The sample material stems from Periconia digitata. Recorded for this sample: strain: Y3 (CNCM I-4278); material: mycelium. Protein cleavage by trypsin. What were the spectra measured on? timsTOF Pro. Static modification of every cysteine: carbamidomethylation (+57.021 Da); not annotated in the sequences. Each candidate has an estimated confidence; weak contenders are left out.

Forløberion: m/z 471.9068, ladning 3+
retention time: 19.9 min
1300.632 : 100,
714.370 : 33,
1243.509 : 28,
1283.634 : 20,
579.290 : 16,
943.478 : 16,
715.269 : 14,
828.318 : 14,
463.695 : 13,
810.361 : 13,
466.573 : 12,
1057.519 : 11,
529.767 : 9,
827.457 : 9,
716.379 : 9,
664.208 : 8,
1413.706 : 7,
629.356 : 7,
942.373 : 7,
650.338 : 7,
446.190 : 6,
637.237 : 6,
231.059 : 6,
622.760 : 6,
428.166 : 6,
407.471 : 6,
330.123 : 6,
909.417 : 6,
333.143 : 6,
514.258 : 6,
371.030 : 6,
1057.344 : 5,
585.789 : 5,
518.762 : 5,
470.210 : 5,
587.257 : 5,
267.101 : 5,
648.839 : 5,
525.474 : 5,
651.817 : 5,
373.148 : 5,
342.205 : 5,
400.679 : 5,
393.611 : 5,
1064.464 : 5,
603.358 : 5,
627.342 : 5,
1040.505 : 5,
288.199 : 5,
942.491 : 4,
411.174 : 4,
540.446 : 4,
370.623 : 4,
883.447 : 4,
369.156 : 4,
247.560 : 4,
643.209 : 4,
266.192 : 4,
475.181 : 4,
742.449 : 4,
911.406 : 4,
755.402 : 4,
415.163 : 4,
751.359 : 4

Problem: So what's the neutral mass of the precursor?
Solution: It comes to 1412.699 Da, via (m/z − 1.00728) × 3.

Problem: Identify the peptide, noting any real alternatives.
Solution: IGSVDDLSLHETK [confident, 99%]

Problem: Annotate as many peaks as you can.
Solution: y4 (514.26), b6 (587.26), y5 (627.34), y6 (714.37), y7 (827.46), y8 (942.49), y9-NH3 (1040.51), y9 (1057.52), y12 (1300.63), precursor (1413.71)

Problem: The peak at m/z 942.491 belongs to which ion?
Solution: That's y8 at m/z 942.491, in other words the last 8 residues (DLSLHETK), charge 1+.

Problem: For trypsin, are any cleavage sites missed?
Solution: No.